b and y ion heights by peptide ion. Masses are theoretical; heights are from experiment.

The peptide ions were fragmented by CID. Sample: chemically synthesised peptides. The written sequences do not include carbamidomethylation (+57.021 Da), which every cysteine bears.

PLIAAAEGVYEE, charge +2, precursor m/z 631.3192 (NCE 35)
1164.578; 1 = y_11
1114.578; 313 = b_11
1051.494; 3 = y_10
985.535; 298 = b_10
938.410; 115 = y_9
867.373; 72 = y_8
822.472; 1000 = b_9
796.336; 192 = y_7
725.299; 296 = y_6
723.404; 37 = b_8
666.382; 339 = b_7
596.256; 299 = y_5
539.235; 41 = y_4
537.340; 287 = b_6
466.302; 180 = b_5
440.166; 633 = y_3
395.265; 55 = b_4
324.228; 57 = b_3
277.103; 72 = y_2
211.144; 30 = b_2

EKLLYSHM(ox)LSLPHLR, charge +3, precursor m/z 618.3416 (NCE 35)
1369.704; 2 = y_11
1331.703; 8 = b_11
1218.619; 4 = b_10
1206.641; 2 = y_10
1131.587; 2 = b_9
1119.609; 7 = y_9
1018.503; 10 = b_8
982.550; 56 = y_8
871.467; 26 = b_7
862.487; 55 = y_14 2+
839.953; 43 = b_14 2+
835.515; 135 = y_7
798.440; 1000 = y_13 2+
783.411; 24 = b_13 2+
741.898; 573 = y_12 2+
734.408; 16 = b_6
722.431; 258 = y_6
714.881; 8 = b_12 2+
685.356; 803 = y_11 2+
666.355; 125 = b_11 2+
647.376; 25 = b_5
635.399; 166 = y_5
609.813; 296 = b_10 2+
603.824; 556 = y_10 2+
566.297; 77 = b_9 2+
560.308; 200 = y_9 2+
522.315; 820 = y_4
509.755; 51 = b_8 2+
491.779; 153 = y_8 2+
484.313; 51 = b_4
436.237; 34 = b_7 2+
425.262; 46 = y_3
418.261; 19 = y_7 2+
371.229; 89 = b_3
361.719; 6 = y_6 2+
324.192; 2 = b_5 2+
318.203; 18 = y_5 2+
288.203; 30 = y_2
261.661; 156 = y_4 2+
258.145; 43 = b_2
213.135; 15 = y_3 2+
186.118; 15 = b_3 2+
175.119; 8 = y_1

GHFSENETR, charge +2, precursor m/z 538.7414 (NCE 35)
882.395; 1000 = y_7
801.316; 288 = b_7
735.327; 522 = y_6
648.295; 165 = y_5
558.231; 19 = b_5
519.252; 69 = y_4
510.231; 147 = y_8 2+
441.701; 32 = y_7 2+
429.188; 100 = b_4
405.209; 137 = y_3
401.162; 34 = b_7 2+
342.156; 418 = b_3
276.167; 267 = y_2
215.098; 26 = b_4 2+
195.088; 489 = b_2
175.119; 107 = y_1

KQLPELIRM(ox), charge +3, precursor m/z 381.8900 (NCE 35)
774.418; 1 = y_6
709.424; 166 = b_6
677.365; 31 = y_5
596.340; 695 = b_5
548.323; 495 = y_4
508.284; 20 = y_8 2+
489.808; 107 = b_8 2+
467.298; 77 = b_4
444.255; 28 = y_7 2+
435.238; 1000 = y_3
411.758; 179 = b_7 2+
387.713; 42 = y_6 2+
370.245; 525 = b_3
355.216; 515 = b_6 2+
339.186; 30 = y_5 2+
322.154; 393 = y_2
298.674; 469 = b_5 2+
274.665; 534 = y_4 2+
257.161; 17 = b_2
234.152; 77 = b_4 2+
218.123; 194 = y_3 2+
166.053; 39 = y_1
129.084; 29 = b_2 2+

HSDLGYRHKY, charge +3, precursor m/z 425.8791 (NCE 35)
966.454; 6 = b_8
829.395; 16 = b_7
823.421; 6 = y_6
766.399; 5 = y_5
673.294; 5 = b_6
603.336; 5 = y_4
569.786; 221 = y_9 2+
547.778; 327 = b_9 2+
526.270; 63 = y_8 2+
510.231; 16 = b_5
483.731; 224 = b_8 2+
468.756; 1000 = y_7 2+
453.209; 14 = b_4
447.235; 14 = y_3
415.201; 42 = b_7 2+
412.214; 28 = y_6 2+
383.703; 12 = y_5 2+
340.125; 370 = b_3
310.176; 92 = y_2
302.172; 5 = y_4 2+
255.619; 1 = b_5 2+
227.108; 1 = b_4 2+
225.098; 48 = b_2
224.121; 3 = y_3 2+
182.081; 90 = y_1

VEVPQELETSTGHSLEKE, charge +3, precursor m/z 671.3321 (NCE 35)
1736.834; 1 = b_16
1587.750; 1 = y_14
1459.691; 2 = y_13
1330.649; 2 = y_12
1217.564; 3 = y_11
1213.595; 1 = b_11
1112.547; 1 = b_10
1088.522; 9 = y_10
1025.515; 2 = b_9
987.474; 5 = y_9
956.960; 196 = y_17 2+
932.968; 25 = b_17 2+
924.467; 7 = b_8
900.442; 5 = y_8
892.439; 1000 = y_16 2+
868.921; 12 = b_16 2+
804.399; 5 = b_15 2+
799.394; 6 = y_7
795.425; 10 = b_7
794.378; 39 = y_14 2+
747.857; 6 = b_14 2+
742.373; 10 = y_6
730.349; 16 = y_13 2+
704.341; 4 = b_13 2+
682.341; 4 = b_6
609.286; 15 = y_11 2+
605.314; 16 = y_5
553.298; 6 = b_5
544.765; 19 = y_10 2+
518.282; 5 = y_4
494.241; 4 = y_9 2+
450.725; 4 = y_8 2+
425.239; 3 = b_4
405.198; 5 = y_3
400.201; 1 = y_7 2+
371.690; 1 = y_6 2+
328.187; 138 = b_3
303.161; 1 = y_5 2+
276.155; 7 = y_2
229.118; 260 = b_2
203.103; 1 = y_3 2+

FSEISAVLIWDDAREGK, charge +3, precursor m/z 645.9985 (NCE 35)
1376.673; 2 = b_12
1301.685; 1 = y_11
1261.646; 1 = b_11
1202.616; 1 = y_10
1089.532; 3 = y_9
976.448; 11 = y_8
960.540; 5 = b_9
895.441; 382 = b_16 2+
894.960; 382 = y_16 2+
866.931; 3 = b_15 2+
851.444; 1000 = y_15 2+
847.456; 17 = b_8
802.409; 6 = b_14 2+
790.369; 12 = y_7
786.923; 422 = y_14 2+
734.372; 5 = b_7
730.381; 517 = y_13 2+
686.865; 79 = y_12 2+
675.342; 7 = y_6
651.346; 10 = y_11 2+
601.812; 22 = y_10 2+
564.266; 11 = b_5
560.315; 15 = y_5
545.270; 27 = y_9 2+
488.728; 22 = y_8 2+
477.234; 31 = b_4
395.688; 4 = y_7 2+
364.150; 43 = b_3
338.175; 3 = y_6 2+
333.177; 2 = y_3
280.661; 3 = y_5 2+
245.143; 2 = y_4 2+
235.108; 53 = b_2
204.134; 2 = y_2

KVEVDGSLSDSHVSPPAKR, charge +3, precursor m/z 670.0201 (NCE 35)
1705.839; 3 = b_17
1440.697; 18 = b_14
1437.745; 4 = y_14
1380.723; 1 = y_13
1353.664; 9 = b_13
1293.691; 2 = y_12
1254.596; 9 = b_12
1180.607; 15 = y_11
1117.537; 91 = b_11
1093.575; 27 = y_10
1030.505; 232 = b_10
978.548; 55 = y_9
940.479; 699 = y_18 2+
917.471; 123 = b_18 2+
915.478; 22 = b_9
891.516; 800 = y_8
890.945; 800 = y_17 2+
853.423; 64 = b_17 2+
828.446; 44 = b_8
826.424; 333 = y_16 2+
817.905; 36 = b_16 2+
776.889; 388 = y_15 2+
769.378; 92 = b_15 2+
754.457; 330 = y_7
720.852; 225 = b_14 2+
719.376; 385 = y_14 2+
715.362; 37 = b_7
655.389; 1000 = y_6
647.349; 239 = y_12 2+
628.330; 206 = b_6
627.802; 318 = b_12 2+
590.807; 79 = y_11 2+
571.309; 222 = b_5
568.357; 431 = y_5
559.272; 36 = b_11 2+
547.291; 50 = y_10 2+
489.778; 376 = y_9 2+
471.304; 69 = y_4
458.243; 29 = b_9 2+
456.282; 110 = b_4
446.262; 63 = y_8 2+
377.732; 24 = y_7 2+
374.251; 19 = y_3
358.185; 51 = b_7 2+
357.213; 53 = b_3
328.198; 33 = y_6 2+
303.214; 16 = y_2
286.158; 21 = b_5 2+
284.682; 28 = y_5 2+
236.156; 7 = y_4 2+
228.171; 39 = b_2

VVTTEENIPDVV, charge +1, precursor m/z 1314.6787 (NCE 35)
1215.610; 4 = y_11
1197.600; 473 = b_11
1116.542; 11 = y_10
1098.531; 21 = b_10
1015.494; 5 = y_9
983.504; 7 = b_9
914.447; 4 = y_8
886.452; 1000 = b_8
785.404; 12 = y_7
773.368; 49 = b_7
659.325; 10 = b_6
656.361; 18 = y_6
542.318; 16 = y_5
530.282; 5 = b_5
429.234; 13 = y_4

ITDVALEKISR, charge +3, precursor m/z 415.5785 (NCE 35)
915.562; 1 = y_8
870.493; 1 = b_8
816.494; 3 = y_7
745.457; 2 = y_6
742.398; 1 = b_7
632.373; 5 = y_5
613.356; 1 = b_6
566.322; 442 = y_10 2+
515.798; 1000 = y_9 2+
503.330; 5 = y_4
500.271; 2 = b_5
492.292; 1 = b_9 2+
458.285; 37 = y_8 2+
435.750; 1 = b_8 2+
429.234; 1 = b_4
408.751; 16 = y_7 2+
375.235; 9 = y_3
373.232; 5 = y_6 2+
330.166; 6 = b_3
316.690; 2 = y_5 2+
262.151; 4 = y_2
252.169; 3 = y_4 2+
215.139; 94 = b_2
188.121; 8 = y_3 2+
175.119; 2 = y_1

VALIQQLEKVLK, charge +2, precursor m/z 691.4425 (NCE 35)
1282.809; 2 = y_11
1235.772; 727 = b_11
1211.772; 75 = y_10
1122.688; 1000 = b_10
1098.688; 285 = y_9
1023.620; 254 = b_9
985.604; 780 = y_8
895.525; 749 = b_8
857.545; 411 = y_7
766.482; 197 = b_7
729.487; 340 = y_6
653.398; 195 = b_6
641.908; 490 = y_11 2+
618.390; 72 = b_11 2+
616.403; 344 = y_5
606.390; 951 = y_10 2+
561.848; 102 = b_10 2+
549.848; 308 = y_9 2+
525.340; 162 = b_5
512.313; 245 = b_9 2+
493.306; 74 = y_8 2+
487.360; 349 = y_4
429.276; 9 = y_7 2+
397.281; 160 = b_4
365.247; 6 = y_6 2+
359.265; 210 = y_3
284.197; 394 = b_3
260.197; 556 = y_2

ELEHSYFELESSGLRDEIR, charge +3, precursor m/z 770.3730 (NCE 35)
1621.738; 1 = b_14
1364.600; 2 = b_11
1277.568; 20 = b_10
1274.670; 5 = y_11
1161.586; 2 = y_10
1148.526; 22 = b_9
1090.535; 20 = y_18 2+
1068.000; 36 = b_18 2+
1035.442; 94 = b_8
1033.993; 266 = y_17 2+
1032.543; 14 = y_9
1011.458; 485 = b_17 2+
946.937; 126 = b_16 2+
945.511; 15 = y_8
906.399; 52 = b_7
900.942; 1000 = y_15 2+
889.423; 49 = b_15 2+
858.479; 120 = y_7
857.426; 437 = y_14 2+
801.458; 3 = y_6
775.894; 134 = y_13 2+
726.320; 92 = b_12 2+
702.360; 122 = y_12 2+
688.374; 46 = y_5
639.288; 21 = b_10 2+
637.839; 163 = y_11 2+
596.267; 48 = b_5
581.297; 41 = y_10 2+
532.273; 22 = y_4
516.775; 191 = y_9 2+
509.235; 57 = b_4
473.259; 26 = y_8 2+
429.743; 18 = y_7 2+
417.246; 138 = y_3
401.233; 2 = y_6 2+
380.169; 12 = b_6 2+
372.177; 14 = b_3
344.690; 20 = y_5 2+
288.203; 290 = y_2
255.121; 3 = b_4 2+
243.134; 11 = b_2

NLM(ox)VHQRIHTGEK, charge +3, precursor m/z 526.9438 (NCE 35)
1008.541; 3 = b_8
968.527; 1 = y_8
895.457; 1 = b_7
840.469; 1 = y_7
739.356; 98 = b_6
732.891; 61 = y_12 2+
716.859; 291 = b_12 2+
684.367; 29 = y_6
676.349; 1000 = y_11 2+
652.338; 41 = b_11 2+
623.827; 9 = b_10 2+
611.297; 34 = b_5
602.831; 292 = y_10 2+
573.303; 44 = b_9 2+
571.283; 30 = y_5
553.297; 245 = y_9 2+
504.774; 51 = b_8 2+
484.767; 166 = y_8 2+
474.238; 34 = b_4
448.232; 32 = b_7 2+
434.225; 54 = y_4
420.738; 21 = y_7 2+
375.170; 58 = b_3
370.181; 5 = b_6 2+
342.687; 6 = y_6 2+
333.177; 9 = y_3
306.152; 2 = b_5 2+
286.145; 4 = y_5 2+
276.155; 5 = y_2
228.134; 56 = b_2
167.092; 4 = y_3 2+

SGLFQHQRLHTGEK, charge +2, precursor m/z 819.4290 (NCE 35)
1491.745; 10 = b_13
1380.713; 7 = y_11
1362.703; 15 = b_12
1305.681; 63 = b_11
1233.645; 70 = y_10
1204.633; 406 = b_10
1105.586; 176 = y_9
1067.574; 284 = b_9
968.527; 211 = y_8
954.490; 138 = b_8
840.469; 160 = y_7
798.389; 227 = b_7
746.376; 1000 = b_13 2+
690.860; 102 = y_11 2+
684.367; 102 = y_6
681.855; 227 = b_12 2+
670.331; 145 = b_6
653.344; 139 = b_11 2+
617.326; 61 = y_10 2+
602.820; 137 = b_10 2+
571.283; 128 = y_5
553.297; 149 = y_9 2+
534.291; 16 = b_9 2+
533.272; 17 = b_5
477.749; 33 = b_8 2+
434.225; 181 = y_4
405.213; 85 = b_4
399.698; 17 = b_7 2+
333.177; 88 = y_3
276.155; 46 = y_2
258.145; 61 = b_3